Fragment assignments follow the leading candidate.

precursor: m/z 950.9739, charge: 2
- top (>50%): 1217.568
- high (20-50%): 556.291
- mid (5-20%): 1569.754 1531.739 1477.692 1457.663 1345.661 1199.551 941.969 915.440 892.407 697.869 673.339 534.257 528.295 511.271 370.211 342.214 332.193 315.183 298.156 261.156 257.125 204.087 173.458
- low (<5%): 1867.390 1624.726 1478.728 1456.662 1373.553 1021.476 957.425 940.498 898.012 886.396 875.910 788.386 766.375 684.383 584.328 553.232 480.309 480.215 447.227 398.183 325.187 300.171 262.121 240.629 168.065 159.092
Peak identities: y_3 +GGK = 261.156 | y_4 +A = 332.193 | y_5 +D = 447.227 | y_6 +S = 534.257 | y_10 = 892.407 | y_13 +PVE = 1217.568 | y_14 +K = 1345.661 | y_14 2+ = 673.339 | y_15 +W = 1531.739 | y_15 2+ = 766.375 | y_19 2+ = 915.440 | b_4 = 257.125 | b_5 +L = 370.211 | b_6 +W = 556.291 | b_7 +K = 684.383 | b_16 = 1569.754 | y_13-H2O = 1199.551 | a_5 = 342.214 | a_6 = 528.295 | p-H2O 2+ = 941.969 | int. LW = 300.171 | int. WK = 315.183 | W immonium = 159.092
Match: AGGALWKPVESAAESDAGGK
P(correct): 0.99
Modifications: none | Calculated mass: 1899.9327 Da | Precursor mass error: +0.3 ppm | Matched intensity: 68% | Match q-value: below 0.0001 | Protein match: Solute carrier family 38 member 10 (Slc38a10, Q5I012) | Stretches of unproven order: G2-A4, P8-E10, S11-E14, G18-K20

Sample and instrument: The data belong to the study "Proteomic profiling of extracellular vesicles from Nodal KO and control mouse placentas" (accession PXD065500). The sample was obtained from Mus musculus. Experimental condition: material: placental extracellular vesicles; time: embryonic day 10.5; extract: size exclusion chromatography EVs, gel band. Enzyme used for proteolysis: trypsin. Mass spectrometer: Orbitrap Fusion.